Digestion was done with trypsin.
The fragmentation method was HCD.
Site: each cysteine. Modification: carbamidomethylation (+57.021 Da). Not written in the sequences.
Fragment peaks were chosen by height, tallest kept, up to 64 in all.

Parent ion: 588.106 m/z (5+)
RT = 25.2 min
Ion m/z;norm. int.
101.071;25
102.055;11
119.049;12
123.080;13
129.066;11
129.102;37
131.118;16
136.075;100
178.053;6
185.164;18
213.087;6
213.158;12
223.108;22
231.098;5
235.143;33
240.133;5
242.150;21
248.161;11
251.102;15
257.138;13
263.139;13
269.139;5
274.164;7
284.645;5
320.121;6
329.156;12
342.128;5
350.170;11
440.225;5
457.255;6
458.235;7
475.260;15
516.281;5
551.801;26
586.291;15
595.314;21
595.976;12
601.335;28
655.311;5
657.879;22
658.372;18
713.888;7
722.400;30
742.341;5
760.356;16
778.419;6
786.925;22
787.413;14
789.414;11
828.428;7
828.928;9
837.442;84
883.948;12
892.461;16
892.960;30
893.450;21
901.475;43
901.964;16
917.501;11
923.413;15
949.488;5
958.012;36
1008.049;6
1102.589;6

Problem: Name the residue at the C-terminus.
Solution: K = lysine.

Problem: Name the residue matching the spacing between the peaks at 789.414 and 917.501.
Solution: gap=128.087; residue=lysine (K); residue mass=128.095

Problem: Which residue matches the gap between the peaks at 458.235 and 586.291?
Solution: The step is 128.056; glutamine (Q) has residue mass 128.059 and matches it.

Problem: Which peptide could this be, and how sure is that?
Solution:
  KQGGSQSSYVLQTEELVANKQQRETK [high]

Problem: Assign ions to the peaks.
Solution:
248.161 → y2
789.414 → y6
917.501 → y7
516.281 → y8 2+
1102.589 → y9
551.801 → y9 2+
601.335 → y10 2+
657.879 → y11 2+
722.400 → y12 2+
786.925 → y13 2+
837.442 → y14 2+
901.475 → y15 2+
958.012 → y16 2+
458.235 → b5
586.291 → b6
760.356 → b8
923.413 → b9
129.102 → y1-H2O
713.888 → y12-NH3 2+
778.419 → y13-NH3 2+
828.428 → y14-H2O 2+
828.928 → y14-NH3 2+
892.461 → y15-H2O 2+
892.960 → y15-NH3 2+
949.488 → y16-NH3 2+
240.133 → b2-NH3
440.225 → b5-H2O
284.645 → b6-H2O 2+
655.311 → b7-H2O
742.341 → b8-H2O
185.164 → int. VL-CO
213.087 → int. TE-H2O
213.158 → int. VL
223.108 → int. SY-CO
231.098 → int. TE
235.143 → int. YV-CO
242.150 → int. LQ
251.102 → int. SY
263.139 → int. YV
350.170 → int. SYV
101.071 → Imm-Q
102.055 → Imm-E
136.075 → Imm-Y

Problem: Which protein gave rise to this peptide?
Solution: Semenogelin-1 (SEMG1, P04279), residues 186 to 211.

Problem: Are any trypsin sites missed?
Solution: 3 in total, after K1, K20 and R23.

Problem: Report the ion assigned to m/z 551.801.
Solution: The identity of the m/z 551.801 peak is y9 2+: the last 9 residues (ANKQQRETK), charge 2+.